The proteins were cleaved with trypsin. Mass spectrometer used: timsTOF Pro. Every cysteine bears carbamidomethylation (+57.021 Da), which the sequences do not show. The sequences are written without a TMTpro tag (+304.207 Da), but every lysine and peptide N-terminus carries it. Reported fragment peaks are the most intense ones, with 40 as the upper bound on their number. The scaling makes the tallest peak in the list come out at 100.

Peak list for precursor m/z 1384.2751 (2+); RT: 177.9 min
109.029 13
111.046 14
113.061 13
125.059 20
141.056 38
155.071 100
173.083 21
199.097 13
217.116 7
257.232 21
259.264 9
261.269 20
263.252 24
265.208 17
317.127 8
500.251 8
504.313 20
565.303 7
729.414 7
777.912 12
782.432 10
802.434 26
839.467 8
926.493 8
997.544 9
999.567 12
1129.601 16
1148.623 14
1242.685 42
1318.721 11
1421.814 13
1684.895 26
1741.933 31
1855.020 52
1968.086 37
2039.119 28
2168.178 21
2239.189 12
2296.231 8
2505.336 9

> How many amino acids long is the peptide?
It has 24 residues.

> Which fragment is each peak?
mz,ion
729.414,y7
504.313,b2 +AQ
802.434,b5 +PSN
1129.601,b8 +PVM
1242.685,b9 +L
1684.895,b13
1741.933,b14 +G
1855.020,b15 +L
1968.086,b16 +L
2039.119,b17 +A
2168.178,b18 +E
2239.189,b19 +A
2296.231,b20 +G
782.432,y8-18
2505.336,b22-18
500.251,internal PTMIG

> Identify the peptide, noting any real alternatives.
#1 AQPSNPVMLPTMIGLLAEAGVQLL (99%)

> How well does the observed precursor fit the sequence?
+0.3 ppm, based on a calculated m/z of 1384.2747.

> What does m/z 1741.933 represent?
The peak at m/z 1741.933 comes from b14, that is, the first 14 residues (AQPSNPVMLPTMIG), charge 1+.

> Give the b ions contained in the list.
b2, b5, b8, b9, b13, b14, b15, b16, b17, b18, b19 and b20.

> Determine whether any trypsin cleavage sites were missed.
Count: 0.